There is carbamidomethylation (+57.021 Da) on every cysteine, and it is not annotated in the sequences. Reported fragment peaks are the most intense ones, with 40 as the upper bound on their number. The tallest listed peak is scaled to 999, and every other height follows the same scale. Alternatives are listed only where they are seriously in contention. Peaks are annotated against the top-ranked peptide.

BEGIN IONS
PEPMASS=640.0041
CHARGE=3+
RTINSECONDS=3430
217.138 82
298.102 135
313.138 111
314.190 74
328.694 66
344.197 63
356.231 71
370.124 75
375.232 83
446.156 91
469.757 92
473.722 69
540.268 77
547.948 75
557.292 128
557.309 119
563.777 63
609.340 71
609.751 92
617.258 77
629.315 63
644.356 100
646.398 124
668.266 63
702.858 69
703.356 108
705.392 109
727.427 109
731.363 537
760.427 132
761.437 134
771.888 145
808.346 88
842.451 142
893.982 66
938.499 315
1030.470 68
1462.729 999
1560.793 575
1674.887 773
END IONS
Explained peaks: 1560.79 (y14) | 731.36 (y13²⁺) | 771.89 (y14-H2O²⁺) | 760.43 (y7) | 646.40 (y6) | 703.36 (y12²⁺ isotope) | 375.23 (y3) | 217.14 (a2) | 702.86 (y12²⁺) | 1030.47 (b9) | 893.98 (y16²⁺) | 629.32 (y11-H2O²⁺)
Peptide: MLIVGEEEEKNGTISIR
Est. probability: 0.99
Protein: Threonine--tRNA ligase (thrS, A5FP01)
Specificity: one end was not made by the enzyme
Residues whose order the peaks leave open: G12-I14, S15-R17

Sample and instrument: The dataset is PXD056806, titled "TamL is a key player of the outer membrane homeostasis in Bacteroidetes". Organism of origin: Flavobacterium johnsoniae. Protein digestion was performed with trypsin. Recorded on timsTOF Pro.